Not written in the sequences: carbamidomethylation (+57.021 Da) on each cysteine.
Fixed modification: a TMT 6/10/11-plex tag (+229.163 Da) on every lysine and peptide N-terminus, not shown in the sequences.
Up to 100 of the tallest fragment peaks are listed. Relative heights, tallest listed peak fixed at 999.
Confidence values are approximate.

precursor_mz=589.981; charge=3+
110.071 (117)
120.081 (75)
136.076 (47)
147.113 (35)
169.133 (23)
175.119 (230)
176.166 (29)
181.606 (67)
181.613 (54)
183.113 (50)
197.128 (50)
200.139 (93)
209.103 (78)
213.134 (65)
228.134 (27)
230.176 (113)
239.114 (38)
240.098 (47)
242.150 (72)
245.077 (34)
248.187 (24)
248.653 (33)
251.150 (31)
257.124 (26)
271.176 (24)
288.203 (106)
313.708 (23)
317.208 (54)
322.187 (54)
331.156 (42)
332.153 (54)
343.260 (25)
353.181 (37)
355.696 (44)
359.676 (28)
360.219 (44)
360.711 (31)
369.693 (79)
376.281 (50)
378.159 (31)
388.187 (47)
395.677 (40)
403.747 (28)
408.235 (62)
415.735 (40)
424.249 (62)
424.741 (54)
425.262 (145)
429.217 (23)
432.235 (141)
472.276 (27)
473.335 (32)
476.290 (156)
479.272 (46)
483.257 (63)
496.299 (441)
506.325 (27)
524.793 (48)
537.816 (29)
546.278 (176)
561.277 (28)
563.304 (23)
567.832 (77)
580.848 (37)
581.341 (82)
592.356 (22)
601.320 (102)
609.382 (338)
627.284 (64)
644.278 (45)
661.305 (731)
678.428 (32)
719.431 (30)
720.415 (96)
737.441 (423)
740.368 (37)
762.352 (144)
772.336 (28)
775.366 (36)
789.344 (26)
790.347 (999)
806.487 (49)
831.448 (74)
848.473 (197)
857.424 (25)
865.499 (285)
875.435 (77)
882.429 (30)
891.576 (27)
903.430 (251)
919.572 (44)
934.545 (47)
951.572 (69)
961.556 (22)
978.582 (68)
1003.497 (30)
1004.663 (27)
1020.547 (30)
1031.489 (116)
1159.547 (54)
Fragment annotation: [(175.119, "y1 +R"), (288.203, "y2 +L"), (425.262, "y3 +H"), (213.134, "y3^2+"), (496.299, "y4 +A"), (248.653, "y4^2+"), (609.382, "y5 +I"), (737.441, "y6 +Q"), (865.499, "y7 +Q"), (978.582, "y8 +L"), (661.305, "b4"), (790.347, "b5 +E"), (903.430, "b6 +L"), (1031.489, "b7 +Q"), (1159.547, "b8 +Q"), (271.176, "y2-NH3"), (408.235, "y3-NH3"), (479.272, "y4-NH3"), (592.356, "y5-NH3"), (720.415, "y6-NH3"), (360.711, "y6-NH3^2+"), (848.473, "y7-NH3"), (424.741, "y7-NH3^2+"), (961.556, "y8-NH3"), (644.278, "b4-NH3"), (772.336, "b5-H2O"), (875.435, "a6"), (209.103, "int. AH"), (242.150, "int. LQ"), (245.077, "int. DE"), (251.150, "int. HL"), (257.124, "int. QQ"), (322.187, "int. IAH"), (110.071, "Imm-H")]
Shortlist:
1. SDNDELQQIAHLR, 99%
Molecular formula: C71[13C]4H123N22[15N]O26
Theoretical neutral mass: 1766.9114 Da
Bond coverage: 9 of 12
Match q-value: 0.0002
Protein's organism: Escherichia coli
Order taken from the database: S1-D4

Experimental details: Sample from Escherichia coli. Conditions of this sample: strain: DH5-alpha; material: cell lysate digest; medium: LB broth. The protease used was trypsin. Acquisition: HCD on Orbitrap Fusion.